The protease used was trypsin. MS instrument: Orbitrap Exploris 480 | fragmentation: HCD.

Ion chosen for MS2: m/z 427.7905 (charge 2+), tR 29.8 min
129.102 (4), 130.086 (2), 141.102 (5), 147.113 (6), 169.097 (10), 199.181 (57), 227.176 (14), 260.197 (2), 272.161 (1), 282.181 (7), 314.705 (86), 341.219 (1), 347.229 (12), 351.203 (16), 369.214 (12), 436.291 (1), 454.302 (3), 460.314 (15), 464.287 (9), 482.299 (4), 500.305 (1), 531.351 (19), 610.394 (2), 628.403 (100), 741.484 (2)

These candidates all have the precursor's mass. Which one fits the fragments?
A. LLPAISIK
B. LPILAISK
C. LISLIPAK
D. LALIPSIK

A, LLPAISIK. Totals of matched b and y ions: 9 for A, 4 for B, 5 for C and 4 for D.

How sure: 0.99
Fragment assignments:
ion	m/z
y(1)-H2O	129.102
y(1)-NH3	130.086
int PA-CO	141.102
y(1)	147.113
int PA	169.097
a(2)	199.181
b(2)	227.176
y(2)	260.197
int AIS	272.161
int LPA	282.181
y(6)^2	314.705
y(3)	347.229
int PAIS	369.214
y(4)	460.314
int PAISI	482.299
y(5)	531.351
y(6)-H2O	610.394
y(6)	628.403
y(7)	741.484